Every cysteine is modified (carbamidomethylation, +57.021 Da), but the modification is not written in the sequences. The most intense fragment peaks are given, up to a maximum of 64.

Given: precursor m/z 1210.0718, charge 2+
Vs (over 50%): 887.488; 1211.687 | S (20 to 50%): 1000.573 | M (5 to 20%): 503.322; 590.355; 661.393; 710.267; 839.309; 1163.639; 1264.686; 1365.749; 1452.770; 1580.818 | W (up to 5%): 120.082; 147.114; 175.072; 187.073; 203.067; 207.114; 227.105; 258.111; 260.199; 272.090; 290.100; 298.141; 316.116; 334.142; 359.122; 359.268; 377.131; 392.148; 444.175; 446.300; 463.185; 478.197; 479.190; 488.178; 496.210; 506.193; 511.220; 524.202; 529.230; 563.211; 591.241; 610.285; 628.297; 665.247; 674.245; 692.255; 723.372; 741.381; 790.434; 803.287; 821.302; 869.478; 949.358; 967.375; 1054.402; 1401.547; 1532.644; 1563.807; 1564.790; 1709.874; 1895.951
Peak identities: [(147.114, "y1 +K"), (260.199, "y2 +L"), (359.268, "y3 +V"), (446.300, "y4 +S"), (503.322, "y5 +G"), (590.355, "y6 +S"), (661.393, "y7 +A"), (790.434, "y8 +E"), (887.488, "y9 +P"), (1000.573, "y10 +L"), (1163.639, "y11 +Y"), (1264.686, "y12 +T"), (1452.770, "y14 +ST"), (1580.818, "y15 +Q"), (1709.874, "y16 +E"), (1895.951, "y18 +GE"), (175.072, "b2 +SS"), (290.100, "b3 +D"), (377.131, "b4 +S"), (524.202, "b5 +F"), (710.267, "b7 +GE"), (839.309, "b8 +E"), (967.375, "b9 +Q"), (1054.402, "b10 +S"), (1532.644, "b14"), (869.478, "y9-H2O"), (1563.807, "y15-NH3"), (272.090, "b3-H2O"), (359.122, "b4-H2O"), (506.193, "b5-H2O"), (563.211, "b6-H2O"), (692.255, "b7-H2O"), (821.302, "b8-H2O"), (949.358, "b9-H2O"), (1401.547, "b13-H2O"), (496.210, "a5"), (187.073, "GE internal"), (203.067, "SD internal"), (227.105, "PE internal"), (258.111, "EQ internal"), (298.141, "PEA internal"), (316.116, "GEE internal"), (334.142, "FGE internal"), (444.175, "GEEQ internal"), (463.185, "FGEE internal"), (529.230, "PEASGS internal"), (120.082, "imm. F")]
Assignment: SSDSFGEEQSTTYLPEASGSVLK (99%)
Mass error: +8.9 ppm
Explained intensity: 70%

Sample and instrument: The specimen is from Homo sapiens. Peptide fragmentation: HCD.